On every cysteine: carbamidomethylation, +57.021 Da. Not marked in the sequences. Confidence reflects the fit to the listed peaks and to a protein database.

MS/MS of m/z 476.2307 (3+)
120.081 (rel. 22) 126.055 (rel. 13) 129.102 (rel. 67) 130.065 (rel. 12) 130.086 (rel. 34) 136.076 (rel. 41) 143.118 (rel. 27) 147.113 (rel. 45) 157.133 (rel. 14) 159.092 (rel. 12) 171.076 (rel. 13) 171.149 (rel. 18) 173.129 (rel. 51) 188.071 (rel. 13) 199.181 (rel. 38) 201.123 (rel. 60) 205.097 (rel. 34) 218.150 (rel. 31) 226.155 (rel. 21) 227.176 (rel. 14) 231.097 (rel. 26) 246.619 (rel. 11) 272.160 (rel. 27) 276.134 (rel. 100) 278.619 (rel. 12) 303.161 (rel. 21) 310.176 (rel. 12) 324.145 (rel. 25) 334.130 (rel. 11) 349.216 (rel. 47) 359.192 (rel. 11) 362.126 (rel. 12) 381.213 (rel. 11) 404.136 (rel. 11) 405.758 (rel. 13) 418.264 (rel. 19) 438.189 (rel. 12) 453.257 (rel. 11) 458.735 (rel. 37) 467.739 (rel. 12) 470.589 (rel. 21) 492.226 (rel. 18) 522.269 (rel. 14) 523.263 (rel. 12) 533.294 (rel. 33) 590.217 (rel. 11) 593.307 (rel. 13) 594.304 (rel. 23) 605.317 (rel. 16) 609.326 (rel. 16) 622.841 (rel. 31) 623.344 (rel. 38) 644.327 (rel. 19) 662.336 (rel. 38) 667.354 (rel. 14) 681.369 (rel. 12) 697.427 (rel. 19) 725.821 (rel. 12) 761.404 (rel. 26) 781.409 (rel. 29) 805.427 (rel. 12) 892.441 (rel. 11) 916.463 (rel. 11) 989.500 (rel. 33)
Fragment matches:
y1-H2O	129.102
y1-NH3	130.086
y1	147.113
W immonium	159.092
y2-NH3	201.123
y2	218.150
internal-TVA	272.160
y4	418.264
b3	438.189
y5	533.294
y6-H2O	644.327
y6	662.336
y7	761.404
y8	892.441
y9	989.500
Possible identities:
* NWHPMVEDTVAK, 99%
Formula: C63H95N17O19S
Theoretical neutral mass: 1425.6711 Da
Error: -0.6 ppm
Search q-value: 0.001
Measured neutral mass: 1425.670 Da
Order not fixed by the main ion series: N1-H3, T9-V10

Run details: Proteins were digested with trypsin. Note that the data were acquired on Q Exactive with HCD fragmentation.